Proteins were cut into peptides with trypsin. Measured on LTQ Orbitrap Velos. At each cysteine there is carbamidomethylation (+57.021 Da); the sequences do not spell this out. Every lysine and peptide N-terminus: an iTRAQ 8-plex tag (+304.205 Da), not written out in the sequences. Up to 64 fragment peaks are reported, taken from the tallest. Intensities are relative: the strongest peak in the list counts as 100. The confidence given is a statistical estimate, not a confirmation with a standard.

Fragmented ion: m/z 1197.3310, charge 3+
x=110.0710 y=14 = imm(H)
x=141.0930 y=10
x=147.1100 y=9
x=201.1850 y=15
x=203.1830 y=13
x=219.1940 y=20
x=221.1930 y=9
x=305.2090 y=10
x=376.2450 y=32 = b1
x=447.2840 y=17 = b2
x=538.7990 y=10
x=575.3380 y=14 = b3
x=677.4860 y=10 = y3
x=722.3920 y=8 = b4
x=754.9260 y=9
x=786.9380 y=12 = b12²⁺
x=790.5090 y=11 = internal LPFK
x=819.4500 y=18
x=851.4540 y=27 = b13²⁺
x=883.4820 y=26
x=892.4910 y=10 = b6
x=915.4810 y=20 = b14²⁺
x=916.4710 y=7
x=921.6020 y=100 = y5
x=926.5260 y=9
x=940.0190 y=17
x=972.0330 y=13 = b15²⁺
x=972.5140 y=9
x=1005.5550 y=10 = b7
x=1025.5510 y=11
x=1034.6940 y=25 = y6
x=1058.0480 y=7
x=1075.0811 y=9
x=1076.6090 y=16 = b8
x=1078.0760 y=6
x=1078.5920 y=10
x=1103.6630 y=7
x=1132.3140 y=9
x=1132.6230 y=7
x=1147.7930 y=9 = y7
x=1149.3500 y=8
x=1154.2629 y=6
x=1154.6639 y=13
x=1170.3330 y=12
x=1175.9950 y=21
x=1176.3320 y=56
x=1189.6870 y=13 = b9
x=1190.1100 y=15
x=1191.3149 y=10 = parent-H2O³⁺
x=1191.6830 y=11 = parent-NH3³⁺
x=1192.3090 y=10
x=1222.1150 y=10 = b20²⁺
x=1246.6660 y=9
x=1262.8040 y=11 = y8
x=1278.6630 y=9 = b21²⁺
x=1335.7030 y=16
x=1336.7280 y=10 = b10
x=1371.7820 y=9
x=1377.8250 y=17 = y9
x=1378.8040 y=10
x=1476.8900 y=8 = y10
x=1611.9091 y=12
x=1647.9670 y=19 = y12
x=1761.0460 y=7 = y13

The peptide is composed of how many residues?
Its length is 27 residues.

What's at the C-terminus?
L/I, that is, leucine or isoleucine.

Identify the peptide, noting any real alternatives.
AAQM[+15.9949]GILALM[+15.9949]VHEQLGNVDDILPFKLI
Posterior probability: 99%
Also possible: none in contention

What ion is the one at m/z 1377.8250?
The ion at m/z 1377.8250 is y9, corresponding to the last 9 residues (DDILPFKLI), charge 1+.

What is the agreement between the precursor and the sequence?
The calculated m/z comes out at 1197.3364, for an error of -4.5 ppm.